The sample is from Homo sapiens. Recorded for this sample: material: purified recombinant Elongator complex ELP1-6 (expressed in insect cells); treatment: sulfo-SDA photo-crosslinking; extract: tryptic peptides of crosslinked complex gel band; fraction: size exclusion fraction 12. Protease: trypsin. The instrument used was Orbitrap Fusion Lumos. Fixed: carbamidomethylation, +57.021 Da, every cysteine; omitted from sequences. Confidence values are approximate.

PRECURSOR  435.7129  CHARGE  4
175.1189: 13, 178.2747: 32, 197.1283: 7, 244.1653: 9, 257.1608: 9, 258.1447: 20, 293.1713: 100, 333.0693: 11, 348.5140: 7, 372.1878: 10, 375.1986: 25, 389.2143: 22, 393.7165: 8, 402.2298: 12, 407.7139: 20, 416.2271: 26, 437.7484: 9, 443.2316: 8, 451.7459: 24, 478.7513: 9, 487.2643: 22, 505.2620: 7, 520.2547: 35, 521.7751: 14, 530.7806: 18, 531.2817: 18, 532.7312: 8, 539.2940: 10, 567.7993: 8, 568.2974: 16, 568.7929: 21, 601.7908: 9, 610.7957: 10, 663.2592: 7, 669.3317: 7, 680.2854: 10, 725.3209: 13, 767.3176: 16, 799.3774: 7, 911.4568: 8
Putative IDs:
#1 KVDTHIHAAACM(+15.99)NQK - 0.65
#2 KVDTH(+15.99)IHAAACMNQK - 0.10
#3 KVDTHIH(+15.99)AAACMNQK - 0.10
Too few site-determining ions to place the modification firmly.
Precursor neutral mass: 1738.822 Da
What each peak is for the leading candidate:
389.2143 y3 +NQK
767.3176 y6 +ACM(+15.99)
416.2271 b7(2+)
451.7459 b8(2+) +A
487.2643 b9(2+) +A
257.1608 y2-18
258.1447 y2-17
372.1878 y3-17
407.7139 b7-17(2+)
443.2316 b8-17(2+)
478.7513 b9-17(2+)